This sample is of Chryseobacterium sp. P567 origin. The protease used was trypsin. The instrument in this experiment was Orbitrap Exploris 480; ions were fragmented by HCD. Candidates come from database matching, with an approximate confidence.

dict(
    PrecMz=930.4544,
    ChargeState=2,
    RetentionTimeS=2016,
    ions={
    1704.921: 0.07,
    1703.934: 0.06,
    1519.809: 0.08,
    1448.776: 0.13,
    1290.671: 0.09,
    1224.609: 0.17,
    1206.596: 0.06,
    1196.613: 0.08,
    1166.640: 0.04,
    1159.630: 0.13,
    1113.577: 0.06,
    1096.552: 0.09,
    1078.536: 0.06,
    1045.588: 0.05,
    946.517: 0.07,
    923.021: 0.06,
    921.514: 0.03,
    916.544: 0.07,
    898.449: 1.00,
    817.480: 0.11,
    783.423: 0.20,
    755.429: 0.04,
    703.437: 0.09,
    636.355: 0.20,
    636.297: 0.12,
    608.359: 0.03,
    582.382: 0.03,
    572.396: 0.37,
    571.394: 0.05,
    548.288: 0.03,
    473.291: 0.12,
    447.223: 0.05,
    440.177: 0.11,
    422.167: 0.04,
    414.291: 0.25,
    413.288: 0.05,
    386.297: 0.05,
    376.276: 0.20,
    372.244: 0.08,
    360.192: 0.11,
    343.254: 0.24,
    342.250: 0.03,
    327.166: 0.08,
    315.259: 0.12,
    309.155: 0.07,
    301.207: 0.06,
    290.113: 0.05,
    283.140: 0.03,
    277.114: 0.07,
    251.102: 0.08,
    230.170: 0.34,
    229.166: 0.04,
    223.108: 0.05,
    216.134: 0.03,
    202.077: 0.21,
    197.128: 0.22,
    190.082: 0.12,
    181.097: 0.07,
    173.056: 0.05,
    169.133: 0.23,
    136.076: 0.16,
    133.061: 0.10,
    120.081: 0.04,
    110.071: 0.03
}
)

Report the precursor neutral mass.
Take the m/z, subtract 1.00728, multiply what remains by 2, and you get 1858.894 Da.

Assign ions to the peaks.
133.061 [y1]; 190.082 [y2]; 277.114 [y3]; 440.177 [y4]; 636.297 [y6]; 301.207 [b1]; 372.244 [b2]; 473.291 [b3]; 636.355 [b4]; 783.423 [b5]; 898.449 [b6]; 1096.552 [b8]; 1224.609 [b9]; 173.056 [y2-17]; 422.167 [y4-18]; 1078.536 [b8-18]; 1206.596 [b9-18]; 608.359 [a4]; 755.429 [a5]; 1196.613 [a9]; 309.155 [int(PTQ-18)]; 327.166 [int(PTQ)]; 360.192 [int(PVY)]; 447.223 [int(PVYS)]; 120.081 [imm F]; 136.076 [imm Y]; 230.170 [intact tag]

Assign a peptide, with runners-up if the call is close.
* [TMT6plex]-AATYFDPTQPVYSGN | 0.99

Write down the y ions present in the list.
y1, y2, y3, y4 and y6.

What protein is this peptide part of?
SusC/RagA family TonB-linked outer membrane protein (EU348_09365, A0A411DLY8, Chryseobacterium indologenes), residues 313 to 327; number of other genes with the same peptide: 1.

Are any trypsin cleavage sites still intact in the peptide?
There are none.

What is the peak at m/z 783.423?
The ion b5 gives the peak at m/z 783.423; it corresponds to the first 5 residues (AATYF), charge 1+.